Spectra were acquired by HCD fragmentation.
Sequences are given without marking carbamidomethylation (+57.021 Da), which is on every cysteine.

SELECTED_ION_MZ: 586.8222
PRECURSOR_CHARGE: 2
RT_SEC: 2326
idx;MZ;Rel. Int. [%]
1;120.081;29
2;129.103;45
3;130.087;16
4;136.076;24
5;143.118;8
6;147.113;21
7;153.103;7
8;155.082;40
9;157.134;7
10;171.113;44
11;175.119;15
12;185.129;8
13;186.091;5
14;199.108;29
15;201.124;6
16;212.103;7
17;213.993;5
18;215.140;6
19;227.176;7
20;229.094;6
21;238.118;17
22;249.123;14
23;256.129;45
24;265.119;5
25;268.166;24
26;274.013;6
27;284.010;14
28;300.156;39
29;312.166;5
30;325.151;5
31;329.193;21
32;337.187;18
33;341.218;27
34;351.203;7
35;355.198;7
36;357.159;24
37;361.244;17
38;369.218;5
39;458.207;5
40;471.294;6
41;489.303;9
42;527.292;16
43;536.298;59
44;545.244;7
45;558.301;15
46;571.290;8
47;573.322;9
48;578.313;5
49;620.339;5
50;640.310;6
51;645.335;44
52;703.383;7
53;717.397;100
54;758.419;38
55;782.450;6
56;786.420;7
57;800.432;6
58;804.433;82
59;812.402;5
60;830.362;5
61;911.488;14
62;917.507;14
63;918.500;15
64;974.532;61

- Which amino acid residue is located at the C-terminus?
  Residue: lysine (K).

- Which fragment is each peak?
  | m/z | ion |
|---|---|
| 129.103 | y1-18 |
| 130.087 | y1-17 |
| 147.113 | y1 |
| 155.082 | internal PG |
| 171.113 | a2 |
| 199.108 | b2 |
| 201.124 | internal LS |
| 215.140 | internal TL |
| 238.118 | b3-18 |
| 256.129 | b3 |
| 268.166 | internal PGL |
| 341.218 | a4 |
| 351.203 | b4-18 |
| 355.198 | internal PGLS |
| 357.159 | internal PMQ |
| 361.244 | y3 |
| 369.218 | b4 |
| 458.207 | internal PMQT |
| 471.294 | y4-18 |
| 489.303 | y4 |
| 527.292 | y10-18^2+ |
| 536.298 | y10^2+ |
| 571.290 | internal PMQTL |
| 578.313 | precursor-17^2+ |
| 620.339 | y5 |
| 717.397 | y6 |
| 786.420 | y7-18 |
| 804.433 | y7 |
| 812.402 | b8 |
| 917.507 | y8 |
| 974.532 | y9 |

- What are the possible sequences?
  TPGLSPMQTLK (99%)